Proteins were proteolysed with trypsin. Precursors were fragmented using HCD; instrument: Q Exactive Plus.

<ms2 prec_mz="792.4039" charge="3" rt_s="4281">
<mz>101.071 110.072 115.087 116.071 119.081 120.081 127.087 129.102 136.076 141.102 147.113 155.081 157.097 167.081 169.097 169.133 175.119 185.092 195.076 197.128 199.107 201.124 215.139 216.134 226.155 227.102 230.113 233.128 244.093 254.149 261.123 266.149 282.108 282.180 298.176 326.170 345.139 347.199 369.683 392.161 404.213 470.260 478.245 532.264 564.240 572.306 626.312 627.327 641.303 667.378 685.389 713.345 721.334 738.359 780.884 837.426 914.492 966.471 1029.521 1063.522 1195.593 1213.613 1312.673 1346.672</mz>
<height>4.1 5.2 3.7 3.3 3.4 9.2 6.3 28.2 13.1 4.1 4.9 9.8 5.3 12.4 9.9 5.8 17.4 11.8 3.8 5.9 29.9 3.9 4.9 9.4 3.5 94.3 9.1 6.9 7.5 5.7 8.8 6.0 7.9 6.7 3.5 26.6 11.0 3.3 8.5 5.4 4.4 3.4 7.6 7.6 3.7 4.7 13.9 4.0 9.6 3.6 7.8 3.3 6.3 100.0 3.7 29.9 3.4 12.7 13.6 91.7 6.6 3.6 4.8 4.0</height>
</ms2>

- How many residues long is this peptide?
  Residue count: 22.

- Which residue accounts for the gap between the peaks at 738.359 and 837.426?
  Gap 99.067: valine (V), residue mass 99.068.

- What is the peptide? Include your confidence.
  SKTSPALTQDPSVPEVPYMTAR (prob. 0.99)

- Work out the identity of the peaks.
  101.07 → imm. Q
136.08 → imm. Y
141.10 → PA-28 internal
157.10 → SP-28 internal
167.08 → SP-18 internal
169.10 → PA internal
169.13 → VP-28 internal
175.12 → y1
185.09 → SP internal
197.13 → VP internal
199.11 → b2-17
215.14 → LT internal
216.13 → b2
227.10 → PE internal
230.11 → TQ internal
233.13 → PY-28 internal
244.09 → QD internal
261.12 → PY internal
282.18 → PAL internal
326.17 → VPE internal
345.14 → TQD internal
347.20 → y3
369.68 → y6^2
392.16 → PYM internal
404.21 → b4
478.25 → y4
532.26 → y9^2
572.31 → b6
626.31 → PALTQD internal
641.30 → y5
667.38 → b7-18
685.39 → b7
721.33 → y6-17
738.36 → y6
837.43 → y7
914.49 → b9
966.47 → y8
1029.52 → b10
1063.52 → y9
1195.59 → b12-18
1213.61 → b12
1312.67 → b13
1346.67 → y12

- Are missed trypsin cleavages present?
  Yes: after K2 (1 in all).

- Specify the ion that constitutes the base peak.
  m/z 738.359 is identified as y6, representing the last 6 residues (PYMTAR), charge 1+.

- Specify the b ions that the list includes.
  b2, b4, b6, b7, b9, b10, b12 and b13.